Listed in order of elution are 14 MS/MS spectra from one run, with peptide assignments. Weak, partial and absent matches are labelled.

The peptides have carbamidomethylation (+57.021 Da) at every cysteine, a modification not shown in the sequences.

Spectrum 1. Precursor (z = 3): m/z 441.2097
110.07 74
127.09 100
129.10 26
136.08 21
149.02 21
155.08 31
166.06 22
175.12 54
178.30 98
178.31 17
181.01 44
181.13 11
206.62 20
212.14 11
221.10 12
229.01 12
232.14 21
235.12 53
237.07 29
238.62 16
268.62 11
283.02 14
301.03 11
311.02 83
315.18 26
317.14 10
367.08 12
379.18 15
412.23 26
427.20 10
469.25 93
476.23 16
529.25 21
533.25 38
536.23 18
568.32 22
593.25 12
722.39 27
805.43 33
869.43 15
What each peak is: 110.07 Imm-H; 127.09 a2+; 155.08 b2+; 175.12 y1+; 206.62 y4-CH4SO++; 232.14 y2+; 238.62 y4++; 268.62 b5++; 315.18 y3-CH4SO+; 379.18 y3+; 412.23 y4-CH4SO+; 469.25 y5-CH4SO+; 476.23 y4+; 529.25 b6-CH4SO+; 533.25 y5+; 536.23 b5+; 568.32 y6-CH4SO+; 593.25 b6+; 722.39 y8-CH4SO+; 869.43 y9-CH4SO+
Plausible peptides: {"GPPHM[Oxidation]GPVGPM[Oxidation]GR": 0.98}
Mods: oxidation on M5 and oxidation on M11
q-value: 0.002

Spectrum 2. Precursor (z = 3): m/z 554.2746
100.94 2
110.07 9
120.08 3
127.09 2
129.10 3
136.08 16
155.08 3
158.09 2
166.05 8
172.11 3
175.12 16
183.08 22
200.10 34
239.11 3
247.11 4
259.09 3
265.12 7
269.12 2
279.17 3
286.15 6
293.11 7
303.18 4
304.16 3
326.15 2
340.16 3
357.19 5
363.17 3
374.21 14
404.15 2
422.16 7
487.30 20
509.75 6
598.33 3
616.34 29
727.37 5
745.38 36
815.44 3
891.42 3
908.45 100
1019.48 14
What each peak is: none made
Plausible peptides: no confident match

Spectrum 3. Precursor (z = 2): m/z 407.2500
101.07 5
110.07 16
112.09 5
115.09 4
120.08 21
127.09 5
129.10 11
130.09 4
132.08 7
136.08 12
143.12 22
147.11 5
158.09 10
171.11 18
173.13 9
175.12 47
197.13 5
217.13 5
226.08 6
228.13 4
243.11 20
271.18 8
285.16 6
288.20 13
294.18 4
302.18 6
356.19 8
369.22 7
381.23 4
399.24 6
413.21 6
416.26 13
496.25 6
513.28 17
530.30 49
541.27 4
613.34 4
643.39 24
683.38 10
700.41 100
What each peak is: 101.07 Imm-Q; 112.09 Imm-R-NH3; 143.12 a2+; 158.09 y1-NH3+; 171.11 b2+; 175.12 y1+; 228.13 internal LN; 243.11 internal NQ; 271.18 y2-NH3+; 285.16 internal GLN; 288.20 y2+; 356.19 internal LNQ; 399.24 y3-NH3+; 413.21 internal GLNQ; 416.26 y3+; 513.28 y4-NH3+; 530.30 y4+; 643.39 y5+; 683.38 y6-NH3+; 700.41 y6+
Plausible peptides: {"LGLNQLR": 0.98}
Mods: none
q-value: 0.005

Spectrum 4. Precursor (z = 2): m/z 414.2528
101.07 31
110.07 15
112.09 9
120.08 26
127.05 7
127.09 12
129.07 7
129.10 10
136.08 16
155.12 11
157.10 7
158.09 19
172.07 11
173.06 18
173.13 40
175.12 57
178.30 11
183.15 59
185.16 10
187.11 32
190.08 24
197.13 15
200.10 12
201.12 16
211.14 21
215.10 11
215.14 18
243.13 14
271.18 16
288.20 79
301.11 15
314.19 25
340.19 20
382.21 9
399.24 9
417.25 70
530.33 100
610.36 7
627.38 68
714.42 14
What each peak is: 112.09 Imm-R-NH3; 158.09 y1-NH3+; 173.13 a2+; 175.12 y1+; 183.15 internal PI-CO; 201.12 b2+; 211.14 internal PI; 215.14 internal IE-CO; 243.13 internal IE; 271.18 y2-NH3+; 288.20 y2+; 314.19 y5++; 340.19 internal PIE; 399.24 y3-H2O+; 417.25 y3+; 530.33 y4+; 610.36 y5-NH3+; 627.38 y5+; 714.42 y6+
Plausible peptides: {"LSPIELR": 0.95}
Mods: none
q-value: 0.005

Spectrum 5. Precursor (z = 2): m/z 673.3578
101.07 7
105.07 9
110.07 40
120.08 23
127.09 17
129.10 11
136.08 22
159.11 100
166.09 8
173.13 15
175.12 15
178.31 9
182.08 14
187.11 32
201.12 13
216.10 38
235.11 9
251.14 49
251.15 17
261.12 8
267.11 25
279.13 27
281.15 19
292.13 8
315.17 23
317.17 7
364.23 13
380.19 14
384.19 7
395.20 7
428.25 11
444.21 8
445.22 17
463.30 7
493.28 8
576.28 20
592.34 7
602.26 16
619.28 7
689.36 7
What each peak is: none made
Plausible peptides: no reliable match

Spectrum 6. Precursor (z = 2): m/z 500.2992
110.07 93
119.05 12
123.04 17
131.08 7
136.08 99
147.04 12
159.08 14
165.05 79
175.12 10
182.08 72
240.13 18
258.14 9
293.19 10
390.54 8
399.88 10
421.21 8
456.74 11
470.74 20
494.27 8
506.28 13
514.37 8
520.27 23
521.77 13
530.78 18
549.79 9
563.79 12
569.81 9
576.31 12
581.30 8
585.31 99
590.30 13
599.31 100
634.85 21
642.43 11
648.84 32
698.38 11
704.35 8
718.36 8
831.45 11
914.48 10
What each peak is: none made
Plausible peptides: unassigned

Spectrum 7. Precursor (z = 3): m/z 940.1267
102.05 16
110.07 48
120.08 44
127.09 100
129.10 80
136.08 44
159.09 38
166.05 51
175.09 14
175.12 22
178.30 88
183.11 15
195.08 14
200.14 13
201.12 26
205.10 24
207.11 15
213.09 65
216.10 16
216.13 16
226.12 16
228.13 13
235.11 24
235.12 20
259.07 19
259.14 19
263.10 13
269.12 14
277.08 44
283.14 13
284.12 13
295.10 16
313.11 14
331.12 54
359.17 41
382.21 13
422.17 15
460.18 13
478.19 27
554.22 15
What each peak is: none made
Plausible peptides: unknown

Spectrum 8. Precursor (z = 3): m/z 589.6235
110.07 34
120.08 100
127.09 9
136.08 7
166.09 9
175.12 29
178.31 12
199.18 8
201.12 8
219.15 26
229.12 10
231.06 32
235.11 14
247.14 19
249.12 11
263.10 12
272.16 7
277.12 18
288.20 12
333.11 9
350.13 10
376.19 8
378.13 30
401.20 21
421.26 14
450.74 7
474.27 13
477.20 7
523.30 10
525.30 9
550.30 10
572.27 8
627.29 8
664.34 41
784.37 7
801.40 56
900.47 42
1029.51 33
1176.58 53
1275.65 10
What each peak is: none made
Plausible peptides: no reliable match

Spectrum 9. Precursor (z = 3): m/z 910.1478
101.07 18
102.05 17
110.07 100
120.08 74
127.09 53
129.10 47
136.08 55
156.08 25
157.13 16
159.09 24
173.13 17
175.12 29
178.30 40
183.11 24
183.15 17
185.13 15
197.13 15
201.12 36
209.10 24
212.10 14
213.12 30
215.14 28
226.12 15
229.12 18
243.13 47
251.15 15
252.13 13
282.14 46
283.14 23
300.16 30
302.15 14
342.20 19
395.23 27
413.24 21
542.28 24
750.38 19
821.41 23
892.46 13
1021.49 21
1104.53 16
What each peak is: none made
Plausible peptides: unidentified

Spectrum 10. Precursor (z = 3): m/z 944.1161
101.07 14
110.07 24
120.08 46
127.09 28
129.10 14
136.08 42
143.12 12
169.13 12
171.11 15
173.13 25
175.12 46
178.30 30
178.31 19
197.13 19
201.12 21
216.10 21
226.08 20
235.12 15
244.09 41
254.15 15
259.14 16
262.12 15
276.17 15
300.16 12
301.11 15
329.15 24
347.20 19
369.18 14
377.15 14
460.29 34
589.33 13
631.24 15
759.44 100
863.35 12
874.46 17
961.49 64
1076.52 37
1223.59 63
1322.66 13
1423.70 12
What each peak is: 101.07 a1+; 120.08 Imm-F; 136.08 Imm-Y; 143.12 internal GL-CO; 171.11 internal GL; 173.13 internal TV-CO; 175.12 y1+; 201.12 internal TV; 216.10 a2+; 226.08 b2-H2O+; 244.09 b2+; 259.14 y2-NH3+; 276.17 y2+; 300.16 internal EGL; 301.11 internal NEG; 347.20 y3+; 460.29 y4+; 589.33 y5+; 759.44 y7+; 863.35 b8-H2O+; 874.46 y8+; 961.49 y9+; 1076.52 y10+; 1223.59 y11+; 1322.66 y12+; 1423.70 y13+
Plausible peptides: {"QDYGTTSQINEGLTVFDSDGLELATR": 0.99}
Mods: none
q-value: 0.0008

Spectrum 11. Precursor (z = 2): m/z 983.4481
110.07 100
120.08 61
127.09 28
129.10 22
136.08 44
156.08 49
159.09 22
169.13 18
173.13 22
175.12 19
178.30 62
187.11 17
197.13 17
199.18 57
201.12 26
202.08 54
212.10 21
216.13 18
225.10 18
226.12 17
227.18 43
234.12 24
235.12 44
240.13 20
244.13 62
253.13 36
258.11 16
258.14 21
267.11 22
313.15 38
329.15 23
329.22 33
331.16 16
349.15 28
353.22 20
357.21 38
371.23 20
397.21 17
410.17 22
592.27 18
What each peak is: none made
Plausible peptides: not identified

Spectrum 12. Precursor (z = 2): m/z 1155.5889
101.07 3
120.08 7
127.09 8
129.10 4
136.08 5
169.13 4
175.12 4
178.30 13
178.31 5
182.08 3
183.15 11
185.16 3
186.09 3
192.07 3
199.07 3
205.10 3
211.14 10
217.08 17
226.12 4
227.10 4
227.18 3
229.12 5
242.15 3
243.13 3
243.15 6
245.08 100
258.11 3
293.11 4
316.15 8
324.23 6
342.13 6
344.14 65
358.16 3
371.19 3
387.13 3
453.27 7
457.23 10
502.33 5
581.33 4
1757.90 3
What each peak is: none made
Plausible peptides: no reliable match

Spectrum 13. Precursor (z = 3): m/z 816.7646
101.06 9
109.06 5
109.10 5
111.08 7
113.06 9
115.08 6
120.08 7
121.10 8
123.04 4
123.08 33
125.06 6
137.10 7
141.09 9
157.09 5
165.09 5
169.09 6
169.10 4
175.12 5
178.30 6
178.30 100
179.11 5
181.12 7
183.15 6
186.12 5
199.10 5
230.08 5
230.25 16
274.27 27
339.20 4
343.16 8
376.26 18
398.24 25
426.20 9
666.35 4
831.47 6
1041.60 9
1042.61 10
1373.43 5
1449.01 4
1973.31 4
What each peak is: none made
Plausible peptides: no peptide assigned

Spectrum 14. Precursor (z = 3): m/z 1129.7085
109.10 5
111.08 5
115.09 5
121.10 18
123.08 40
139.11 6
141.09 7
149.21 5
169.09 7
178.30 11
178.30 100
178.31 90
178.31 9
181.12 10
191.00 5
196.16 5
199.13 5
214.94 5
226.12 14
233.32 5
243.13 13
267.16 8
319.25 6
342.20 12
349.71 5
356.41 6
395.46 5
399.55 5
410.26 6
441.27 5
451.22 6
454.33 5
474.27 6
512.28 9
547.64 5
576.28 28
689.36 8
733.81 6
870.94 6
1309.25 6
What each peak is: none made
Plausible peptides: unknown

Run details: In terms of species, the sample is from Scylla paramamosain. Gill proteins extracted with 8 M urea and sonication, cleaned up, separated by SDS-PAGE in five fractions, in-gel trypsin digestion, fractions pooled; C18 nanoLC with 194 min gradient on Orbitrap Fusion Lumos, DDA HCD; MaxQuant LFQ. Enzyme: trypsin. Instrument = Orbitrap Fusion Lumos; fragmentation = HCD.